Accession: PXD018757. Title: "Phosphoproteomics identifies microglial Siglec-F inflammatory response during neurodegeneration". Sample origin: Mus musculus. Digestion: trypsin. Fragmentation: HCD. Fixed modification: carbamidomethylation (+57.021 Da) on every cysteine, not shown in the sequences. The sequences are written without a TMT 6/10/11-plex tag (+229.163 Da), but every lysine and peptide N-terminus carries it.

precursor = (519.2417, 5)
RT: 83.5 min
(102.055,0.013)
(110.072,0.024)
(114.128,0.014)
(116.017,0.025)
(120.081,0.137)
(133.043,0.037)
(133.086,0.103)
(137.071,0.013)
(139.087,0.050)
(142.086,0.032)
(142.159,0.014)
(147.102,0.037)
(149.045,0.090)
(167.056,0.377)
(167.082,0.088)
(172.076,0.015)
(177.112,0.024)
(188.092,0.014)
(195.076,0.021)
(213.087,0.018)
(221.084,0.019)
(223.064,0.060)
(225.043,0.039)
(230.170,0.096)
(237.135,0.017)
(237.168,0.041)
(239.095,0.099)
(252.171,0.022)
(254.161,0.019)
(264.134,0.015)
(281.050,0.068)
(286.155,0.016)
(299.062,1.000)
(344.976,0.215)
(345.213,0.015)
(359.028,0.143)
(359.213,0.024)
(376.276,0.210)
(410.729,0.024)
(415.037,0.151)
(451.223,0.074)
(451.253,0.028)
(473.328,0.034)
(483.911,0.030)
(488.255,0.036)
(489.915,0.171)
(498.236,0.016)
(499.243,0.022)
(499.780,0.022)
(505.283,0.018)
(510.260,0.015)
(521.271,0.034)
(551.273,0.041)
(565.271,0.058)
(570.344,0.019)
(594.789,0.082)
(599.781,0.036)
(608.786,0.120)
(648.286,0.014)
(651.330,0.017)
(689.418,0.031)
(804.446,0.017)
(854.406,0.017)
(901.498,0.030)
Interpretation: EECPRPMSIS(ph)PPDFS(ph)PK [90%]; alternatively EECPRPMS(ph)ISPPDFS(ph)PK [10%]
PTMs: phosphorylation on S10 and phosphorylation on S15; Cleavages seen: 8 of 16; Species: Mus musculus; Neutral mass: 2591.172 Da
Matched peaks under the best match:
imm E	102.055
imm F	120.081
imm C(cam)	133.043
cleaved tag	230.170
y2^2+	237.168
y4-H3PO4^2+	345.213
b1	359.213
y1	376.276
b5^2+	451.223
y6-H3PO4^2+	451.253
y2	473.328
b2	488.255
y7-H3PO4^2+	499.780
b7^2+	565.271
b8-H2O^2+	599.781
b8^2+	608.786
b3	648.286
y4-H3PO4	689.418
y5-H3PO4	804.446
b13-H3PO4^2+	854.406
y6-H3PO4	901.498